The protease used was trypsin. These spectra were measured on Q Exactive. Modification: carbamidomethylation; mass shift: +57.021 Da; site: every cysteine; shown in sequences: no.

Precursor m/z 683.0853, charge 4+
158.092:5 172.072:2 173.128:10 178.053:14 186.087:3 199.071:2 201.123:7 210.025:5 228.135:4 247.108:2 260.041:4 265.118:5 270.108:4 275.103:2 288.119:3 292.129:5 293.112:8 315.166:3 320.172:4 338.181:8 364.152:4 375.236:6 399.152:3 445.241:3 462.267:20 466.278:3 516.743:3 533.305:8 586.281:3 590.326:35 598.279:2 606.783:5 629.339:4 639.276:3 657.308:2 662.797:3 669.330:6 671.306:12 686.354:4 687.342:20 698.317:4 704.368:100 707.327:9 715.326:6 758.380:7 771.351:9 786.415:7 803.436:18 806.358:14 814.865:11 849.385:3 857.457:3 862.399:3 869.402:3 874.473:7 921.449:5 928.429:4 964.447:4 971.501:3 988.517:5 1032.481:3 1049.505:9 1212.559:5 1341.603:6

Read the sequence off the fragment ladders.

From precursor m/z 683.0853 and charge 4+, the neutral mass comes to 2728.312 Da.

Stepping through the y ions from the C-terminus, beginning from water plus a proton (19.018):
y ion 375.236: +356.218 = a gap, not read here
y ion 462.267: +87.031 = S
y ion 533.305: +71.038 = A
y ion 590.326: +57.021 = G
y ion 704.368: +114.042 = N
y ion 803.436: +99.068 = V
y ion 874.473: +71.037 = A
y ion 988.517: +114.044 = N
The gap from the last y ion to the whole peptide (MH+) is 1740.80, which corresponds to a gap, not read here

b-ion series, N-terminus onward, starting at 1.007 (a proton):
b2 201.123: +200.116 = a gap that could be L/I + S, or T + V
b3 338.181: +137.058 = H
b4 466.278: +128.097 = K
b5 629.339: +163.061 = Y
b6 758.380: +129.041 = E
b7 921.449: +163.069 = Y
b8 1049.505: +128.056 = Q
b9 1212.559: +163.054 = Y
b10 1341.603: +129.044 = E

From b 1341.603, y 988.517 and the neutral mass: 400.21 = a gap, not read here

Together the steps give [200.116 Da]HKYEYQYE[400.21 Da]NAVNGAS[356.218 Da], with each open stretch written as its mass.

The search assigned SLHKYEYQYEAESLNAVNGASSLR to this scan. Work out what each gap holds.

Gap 200.116 -> SL (200.116)
Gap 400.21 -> AESL (400.196)
Gap 356.218 -> SLR (356.217)
Total: 2728.309 Da calculated, 2728.312 Da from the precursor.

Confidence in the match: very strong
Assignments: y7 = 704.368; y6 = 590.326; y7-NH3 = 687.342; y4 = 462.267; y8 = 803.436; b13-NH3²⁺ = 806.358; b10²⁺ = 671.306; b13²⁺ = 814.865; a2 = 173.128; b12²⁺ = 771.351; b8 = 1049.505; b3 = 338.181; int(YE) = 293.112; y5 = 533.305; y8-NH3 = 786.415; b2 = 201.123; b6 = 758.380; y9 = 874.473; b10 = 1341.603; y3 = 375.236; int(YQ) = 292.129; int(YE-CO) = 265.118; y10 = 988.517; b9²⁺ = 606.783; y1-NH3 = 158.092; b7 = 921.449; b9 = 1212.559; int(LN) = 228.135; b5 = 629.339; b11-NH3²⁺ = 698.317; int(YEA) = 364.152; b15²⁺ = 928.429; int(AES-H2O) = 270.108; b3-H2O = 320.172; y7-H2O = 686.354; int(AES) = 288.119; b10-NH3²⁺ = 662.797; b14-H2O²⁺ = 862.399; b8-NH3 = 1032.481; int(NA) = 186.087; int(SLN) = 315.166; b4 = 466.278; y4-NH3 = 445.241; b8-NH3²⁺ = 516.743; int(YE-H2O) = 275.103; int(NG) = 172.072; b9-NH3²⁺ = 598.279